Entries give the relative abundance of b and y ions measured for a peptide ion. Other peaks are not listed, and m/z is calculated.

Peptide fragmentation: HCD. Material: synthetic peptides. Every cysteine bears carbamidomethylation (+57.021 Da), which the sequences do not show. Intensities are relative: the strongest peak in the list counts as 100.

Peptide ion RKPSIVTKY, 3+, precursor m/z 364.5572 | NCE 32
182.081 = 100% y1
191.632 = 5% b3^2
235.148 = 6% b4^2
285.203 = 51% b2
291.690 = 11% b5^2
310.176 = 73% y2
341.224 = 6% b6^2
391.748 = 5% b7^2
411.224 = 49% y3
455.795 = 10% b8^2
469.288 = 22% b4
510.292 = 46% y4
582.372 = 44% b5
623.376 = 5% y5
681.441 = 35% b6
782.488 = 20% b7

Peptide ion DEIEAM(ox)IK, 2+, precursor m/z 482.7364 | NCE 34
147.113 = 12% y1
245.077 = 100% b2
260.197 = 22% y2
358.161 = 5% b3
360.702 = 3% y6^2
407.232 = 14% y3
478.269 = 45% y4
607.312 = 76% y5
720.396 = 45% y6

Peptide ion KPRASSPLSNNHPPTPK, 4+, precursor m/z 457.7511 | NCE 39
147.113 = 23% y1
221.637 = 1% y4^2
226.155 = 23% b2
244.166 = 66% y2
270.163 = 11% y5^2
270.666 = 4% b5^2
314.182 = 5% b6^2
338.692 = 3% y6^2
345.213 = 4% y3
362.709 = 17% b7^2
401.216 = 2% y11^3
419.251 = 6% b8^2
430.562 = 1% b12^3
442.266 = 10% y4
462.767 = 3% b9^2
462.913 = 1% b13^3
519.788 = 3% b10^2
539.319 = 100% y5
540.325 = 31% b5
552.793 = 2% y10^2
561.297 = 2% b16^3
567.301 = 14% y16^3
576.810 = 3% b11^2
601.320 = 2% y11^2
627.357 = 16% b6
645.339 = 4% b12^2
676.378 = 4% y6
688.352 = 2% y13^2
790.421 = 2% y7
837.494 = 3% b8
904.464 = 3% y8
991.496 = 8% y9
1038.569 = 1% b10
1104.580 = 2% y10
1152.612 = 2% b11

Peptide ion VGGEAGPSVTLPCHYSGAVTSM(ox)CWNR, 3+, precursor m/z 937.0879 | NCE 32
157.097 = 37% b2
175.119 = 27% y1
214.119 = 51% b3
289.162 = 12% y2
343.161 = 39% b4
414.198 = 13% b5
471.220 = 11% b6
475.241 = 4% y3
635.272 = 15% y4
655.305 = 8% b8
754.373 = 5% b9
782.307 = 5% y5
792.838 = 23% y13^2
869.339 = 20% y6
872.853 = 9% y14^2
921.379 = 100% y15^2
970.387 = 41% y7
977.922 = 16% y16^2
1028.445 = 32% y17^2
1069.455 = 23% y8
1077.979 = 12% y18^2
1121.495 = 11% y19^2
1140.492 = 10% y9
1170.022 = 45% y20^2
1197.514 = 22% y10
1198.533 = 56% y21^2
1225.588 = 9% b13
1234.051 = 16% y22^2
1284.546 = 52% y11
1447.609 = 31% y12
1584.668 = 8% y13
1841.752 = 32% y15

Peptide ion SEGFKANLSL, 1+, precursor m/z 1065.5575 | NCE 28
217.082 = 6% b2
274.103 = 16% b3
421.172 = 27% b4
549.267 = 20% b5
620.304 = 67% b6
645.393 = 30% y6
734.347 = 46% b7
792.461 = 6% y7
847.431 = 100% b8
849.483 = 25% y8
934.463 = 35% b9
978.525 = 1% y9

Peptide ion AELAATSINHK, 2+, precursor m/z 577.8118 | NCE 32
147.113 = 8% y1
201.087 = 100% b2
284.172 = 12% y2
314.171 = 54% b3
350.193 = 2% y6^2
385.208 = 21% b4
385.711 = 9% y7^2
398.215 = 14% y3
421.230 = 16% y8^2
456.245 = 5% b5
477.772 = 31% y9^2
511.299 = 8% y4
542.293 = 3% y10^2
557.293 = 2% b6
598.331 = 21% y5
644.325 = 1% b7
699.378 = 41% y6
770.416 = 57% y7
841.453 = 53% y8
954.537 = 21% y9

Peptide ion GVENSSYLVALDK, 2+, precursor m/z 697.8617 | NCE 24
147.113 = 8% y1
157.097 = 55% b2
262.140 = 40% y2
286.140 = 24% b3
375.224 = 27% y3
400.183 = 11% b4
411.242 = 1% y7^2
446.261 = 100% y4
454.758 = 1% y8^2
487.215 = 19% b5
498.274 = 2% y9^2
545.329 = 38% y5
555.295 = 3% y10^2
574.247 = 4% b6
619.817 = 31% y11^2
658.413 = 42% y6
669.351 = 3% y12^2
737.310 = 3% b7
821.477 = 39% y7
850.394 = 6% b8
908.509 = 57% y8
949.463 = 9% b9
995.541 = 49% y9
1020.500 = 4% b10
1109.584 = 59% y10
1133.584 = 5% b11
1238.626 = 36% y11
1248.611 = 1% b12

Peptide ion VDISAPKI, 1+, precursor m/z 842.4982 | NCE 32
215.103 = 7% b2
260.197 = 19% y2
328.187 = 7% b3
357.250 = 100% y3
415.219 = 5% b4
428.287 = 11% y4
486.256 = 3% b5
515.319 = 8% y5
628.403 = 10% y6
743.430 = 2% y7

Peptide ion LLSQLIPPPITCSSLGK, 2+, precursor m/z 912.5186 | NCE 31
204.134 = 1% y2
227.175 = 8% b2
314.207 = 1% b3
442.266 = 18% b4
481.752 = 1% y9^2
491.282 = 1% y5
530.279 = 2% y10^2
555.350 = 19% b5
578.805 = 5% y11^2
651.313 = 2% y6
668.434 = 4% b6
752.361 = 3% y7
962.498 = 7% y9
1059.550 = 12% y10
1156.603 = 100% y11
1269.687 = 6% y12
1382.771 = 1% y13

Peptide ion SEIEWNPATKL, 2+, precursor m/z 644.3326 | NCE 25
132.102 = 2% y1
217.082 = 99% b2
260.197 = 25% y2
330.166 = 39% b3
361.245 = 14% y3
415.232 = 3% y7^2
432.282 = 3% y4
459.209 = 37% b4
479.753 = 2% y8^2
529.334 = 61% y5
536.295 = 46% y9^2
578.785 = 3% b10^2
600.817 = 1% y10^2
643.377 = 53% y6
645.288 = 16% b5
759.331 = 14% b6
829.457 = 92% y7
856.384 = 1% b7
927.421 = 5% b8
958.499 = 100% y8
1028.468 = 11% b9
1071.583 = 62% y9
1156.563 = 3% b10

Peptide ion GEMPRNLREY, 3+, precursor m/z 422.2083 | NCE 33
182.081 = 70% y1
187.071 = 14% b2
311.124 = 1% y2
425.730 = 6% y6^2
467.225 = 3% y3
474.257 = 89% y7^2
539.777 = 100% y8^2
580.309 = 3% y4
604.298 = 4% y9^2
685.309 = 1% b6
694.352 = 8% y5

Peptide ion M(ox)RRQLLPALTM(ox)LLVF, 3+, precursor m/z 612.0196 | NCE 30
166.086 = 29% y1
265.155 = 20% y2
491.784 = 4% b8^2
548.326 = 8% b9^2
598.850 = 11% b10^2
672.368 = 79% b11^2
728.910 = 100% b12^2
785.452 = 75% b13^2
834.986 = 17% b14^2

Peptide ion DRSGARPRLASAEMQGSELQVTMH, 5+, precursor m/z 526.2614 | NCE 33
156.077 = 100% y1
194.586 = 1% y3^2
272.135 = 1% b2
287.117 = 12% y2
308.150 = 1% y5^2
322.167 = 1% b6^2
364.692 = 3% y6^2
388.165 = 13% y3
389.883 = 1% b11^3
413.562 = 3% b12^3
456.576 = 29% b13^3
487.233 = 12% y4
500.256 = 21% b14^3
542.943 = 15% b15^3
561.950 = 19% b16^3
590.960 = 10% b17^3
615.292 = 5% y5
619.839 = 4% b12^2
633.974 = 23% b18^3
671.669 = 2% b19^3
684.361 = 4% b13^2
714.355 = 1% b20^3
714.358 = 1% y19^3
728.376 = 3% y6
749.881 = 2% b14^2
842.421 = 1% b16^2